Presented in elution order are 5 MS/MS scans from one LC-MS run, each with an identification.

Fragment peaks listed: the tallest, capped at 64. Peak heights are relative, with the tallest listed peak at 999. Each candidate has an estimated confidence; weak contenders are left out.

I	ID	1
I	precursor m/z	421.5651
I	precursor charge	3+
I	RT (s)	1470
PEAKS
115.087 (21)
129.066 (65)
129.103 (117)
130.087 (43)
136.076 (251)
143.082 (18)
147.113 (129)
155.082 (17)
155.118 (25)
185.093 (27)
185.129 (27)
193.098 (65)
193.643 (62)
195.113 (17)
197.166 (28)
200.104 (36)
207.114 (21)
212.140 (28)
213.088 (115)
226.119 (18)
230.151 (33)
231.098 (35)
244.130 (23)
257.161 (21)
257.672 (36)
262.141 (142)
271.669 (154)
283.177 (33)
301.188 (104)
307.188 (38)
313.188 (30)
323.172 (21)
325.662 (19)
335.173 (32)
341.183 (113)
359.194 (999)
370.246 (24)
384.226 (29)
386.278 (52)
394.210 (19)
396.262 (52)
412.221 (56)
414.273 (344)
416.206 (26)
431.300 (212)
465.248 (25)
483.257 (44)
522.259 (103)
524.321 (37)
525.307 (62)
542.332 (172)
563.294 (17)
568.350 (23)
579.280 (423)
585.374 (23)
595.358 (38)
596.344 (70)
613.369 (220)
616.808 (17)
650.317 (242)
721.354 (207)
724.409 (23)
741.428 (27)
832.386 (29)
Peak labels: {"359.19": "y3", "579.28": "y5", "414.27": "b4", "136.08": "imm Y", "650.32": "y6", "613.37": "b6", "721.35": "y7", "542.33": "b5", "271.67": "b5++", "262.14": "y2", "147.11": "y1", "129.10": "y1-H2O", "213.09": "internal-PD", "341.18": "y3-H2O", "301.19": "b3", "522.26": "y4", "596.34": "b6-NH3", "129.07": "internal-AG", "525.31": "b5-NH3", "386.28": "a4", "396.26": "b4-H2O", "130.09": "y1-NH3", "595.36": "b6-H2O", "307.19": "b6++", "524.32": "b5-H2O", "200.10": "internal-QA", "230.15": "b2", "283.18": "b3-H2O", "313.19": "internal-AIQ", "384.23": "internal-AIQA", "832.39": "y8-NH3", "212.14": "b2-H2O", "741.43": "b8", "185.13": "internal-AI", "185.09": "internal-PD-CO", "416.21": "y8-H2O++", "244.13": "y2-H2O", "724.41": "b8-NH3", "585.37": "a6", "115.09": "internal-AA-CO", "325.66": "y6++", "143.08": "internal-AA"}
Best match: KTAIQAAGYPDK (99%)

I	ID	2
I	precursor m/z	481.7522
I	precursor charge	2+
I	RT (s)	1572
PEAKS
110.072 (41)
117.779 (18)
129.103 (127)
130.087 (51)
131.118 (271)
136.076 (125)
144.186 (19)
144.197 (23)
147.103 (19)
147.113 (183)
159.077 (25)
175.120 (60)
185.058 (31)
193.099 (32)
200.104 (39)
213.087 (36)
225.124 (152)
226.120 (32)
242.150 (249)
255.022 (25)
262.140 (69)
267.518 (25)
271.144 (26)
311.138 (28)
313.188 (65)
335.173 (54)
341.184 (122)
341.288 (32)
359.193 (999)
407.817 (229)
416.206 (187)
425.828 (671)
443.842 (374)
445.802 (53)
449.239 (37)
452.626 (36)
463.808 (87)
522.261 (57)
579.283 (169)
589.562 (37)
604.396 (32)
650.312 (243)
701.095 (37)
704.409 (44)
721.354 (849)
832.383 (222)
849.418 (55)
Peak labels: {"359.19": "y3", "721.35": "y7", "242.15": "b2", "650.31": "y6", "832.38": "y8-NH3", "416.21": "y8-H2O++", "147.11": "y1", "579.28": "y5", "225.12": "b2-NH3", "129.10": "y1-H2O", "136.08": "imm Y", "341.18": "y3-H2O", "262.14": "y2", "313.19": "b3", "522.26": "y4", "849.42": "y8", "130.09": "y1-NH3", "200.10": "internal-QA", "213.09": "internal-PD"}
Best match: IQAAGYPDK (99%)

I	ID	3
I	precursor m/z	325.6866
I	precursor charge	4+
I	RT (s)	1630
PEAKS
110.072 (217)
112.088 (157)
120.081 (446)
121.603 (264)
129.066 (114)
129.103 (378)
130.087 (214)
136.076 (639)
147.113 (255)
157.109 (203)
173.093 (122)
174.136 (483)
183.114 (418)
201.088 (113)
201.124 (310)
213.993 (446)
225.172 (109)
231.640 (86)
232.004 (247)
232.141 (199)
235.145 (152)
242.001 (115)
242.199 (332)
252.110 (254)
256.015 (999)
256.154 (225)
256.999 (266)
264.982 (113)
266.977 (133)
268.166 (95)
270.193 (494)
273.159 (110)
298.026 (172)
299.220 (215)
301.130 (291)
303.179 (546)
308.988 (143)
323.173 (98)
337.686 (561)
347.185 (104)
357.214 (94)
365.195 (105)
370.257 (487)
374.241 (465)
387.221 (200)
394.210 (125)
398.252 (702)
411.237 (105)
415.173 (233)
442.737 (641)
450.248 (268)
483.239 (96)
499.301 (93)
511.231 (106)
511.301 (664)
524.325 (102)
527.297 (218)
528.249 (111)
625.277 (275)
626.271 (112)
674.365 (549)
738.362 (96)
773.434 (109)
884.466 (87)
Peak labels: {"398.25": "b4", "511.30": "y4", "442.74": "y7-H2O++", "136.08": "imm Y", "337.69": "y5++", "674.37": "y5", "270.19": "b2", "370.26": "a4", "374.24": "y3", "129.10": "y1-H2O", "242.20": "a2", "301.13": "internal-YH", "147.11": "y1", "252.11": "internal-HN", "415.17": "internal-YHN", "256.15": "y4++", "527.30": "b5", "110.07": "imm H", "299.22": "a3", "130.09": "y1-NH3", "387.22": "y6++", "112.09": "imm R-NH3", "173.09": "internal-AE-CO", "129.07": "internal-GA", "201.09": "internal-AE", "773.43": "y6", "365.20": "internal-HNL", "357.21": "y3-NH3", "499.30": "a5", "884.47": "y7-H2O"}
Best match: RIGAEVYHNLK (99%)

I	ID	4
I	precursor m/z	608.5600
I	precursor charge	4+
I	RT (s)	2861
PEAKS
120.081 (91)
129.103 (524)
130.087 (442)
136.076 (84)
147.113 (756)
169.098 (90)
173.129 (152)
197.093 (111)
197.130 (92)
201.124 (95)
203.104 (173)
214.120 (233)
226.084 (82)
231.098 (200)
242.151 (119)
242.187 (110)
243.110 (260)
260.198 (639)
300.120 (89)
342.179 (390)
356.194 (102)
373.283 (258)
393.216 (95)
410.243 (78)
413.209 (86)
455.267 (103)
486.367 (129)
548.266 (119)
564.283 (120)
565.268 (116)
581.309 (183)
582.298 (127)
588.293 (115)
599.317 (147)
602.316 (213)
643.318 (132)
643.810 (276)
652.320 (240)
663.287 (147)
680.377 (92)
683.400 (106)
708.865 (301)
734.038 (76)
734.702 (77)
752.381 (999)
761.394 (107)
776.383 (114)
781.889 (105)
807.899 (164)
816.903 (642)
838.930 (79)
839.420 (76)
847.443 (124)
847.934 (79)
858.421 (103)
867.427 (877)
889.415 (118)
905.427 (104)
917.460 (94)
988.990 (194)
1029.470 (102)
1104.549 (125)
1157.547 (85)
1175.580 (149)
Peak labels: {"752.38": "y14++", "867.43": "y16++", "816.90": "y15++", "342.18": "b3", "708.87": "y13++", "643.81": "y12-NH3++", "243.11": "internal-NQ", "652.32": "y12++", "214.12": "b2", "231.10": "internal-TE", "988.99": "y19++", "581.31": "b6-H2O", "203.10": "internal-TE-CO", "807.90": "y15-H2O++", "173.13": "internal-VT-CO", "1175.58": "y11", "599.32": "b6", "582.30": "b6-NH3", "242.15": "internal-QI", "588.29": "y11++", "197.09": "b2-NH3", "242.19": "internal-KL", "858.42": "y16-H2O++", "455.27": "b4", "201.12": "internal-VT", "680.38": "b7-H2O"}
Best match: VNQIGSVTESLQAC(cam)KLAQANGWG (90%)

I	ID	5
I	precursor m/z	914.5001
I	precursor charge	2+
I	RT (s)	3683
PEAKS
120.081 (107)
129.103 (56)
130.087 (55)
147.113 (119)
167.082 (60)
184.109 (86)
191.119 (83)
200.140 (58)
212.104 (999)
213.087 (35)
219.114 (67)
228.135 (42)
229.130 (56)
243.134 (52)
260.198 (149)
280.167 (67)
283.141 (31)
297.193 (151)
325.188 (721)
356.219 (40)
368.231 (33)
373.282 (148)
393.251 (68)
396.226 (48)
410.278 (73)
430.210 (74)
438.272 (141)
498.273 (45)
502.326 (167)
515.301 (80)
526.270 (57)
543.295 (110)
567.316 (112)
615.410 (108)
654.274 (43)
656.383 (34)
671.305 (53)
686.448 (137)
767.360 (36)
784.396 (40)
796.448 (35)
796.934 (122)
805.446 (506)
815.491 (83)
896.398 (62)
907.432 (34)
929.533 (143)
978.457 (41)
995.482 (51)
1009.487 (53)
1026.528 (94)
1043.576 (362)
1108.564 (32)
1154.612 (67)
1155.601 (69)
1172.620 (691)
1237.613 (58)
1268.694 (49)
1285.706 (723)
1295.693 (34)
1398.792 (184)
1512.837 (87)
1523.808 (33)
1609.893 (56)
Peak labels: {"212.10": "internal-PN", "1285.71": "y11", "325.19": "internal-PNI", "1172.62": "y10", "805.45": "y14++", "1043.58": "y9", "1398.79": "y12", "502.33": "y4", "260.20": "y2", "373.28": "y3", "929.53": "y8", "438.27": "internal-PNIL", "686.45": "y6", "796.93": "y14-NH3++", "147.11": "y1", "567.32": "internal-PNILE", "543.30": "b5", "615.41": "y5", "120.08": "imm F", "1512.84": "y13", "184.11": "internal-PN-CO", "191.12": "a2", "815.49": "y7", "515.30": "a5", "430.21": "b4", "1155.60": "y10-NH3", "1154.61": "y10-H2O", "219.11": "b2", "200.14": "internal-NI-CO", "526.27": "b5-NH3", "1609.89": "y14", "129.10": "y1-H2O", "130.09": "y1-NH3", "243.13": "internal-LE", "396.23": "internal-APNI", "228.14": "internal-NI", "356.22": "internal-ILE", "796.45": "y14-H2O++", "656.38": "b6", "283.14": "internal-APN"}
Best match: FAPNILENNEALELLK (99%)

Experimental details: Taxon: Homo sapiens. MS2 fragmentation method: HCD.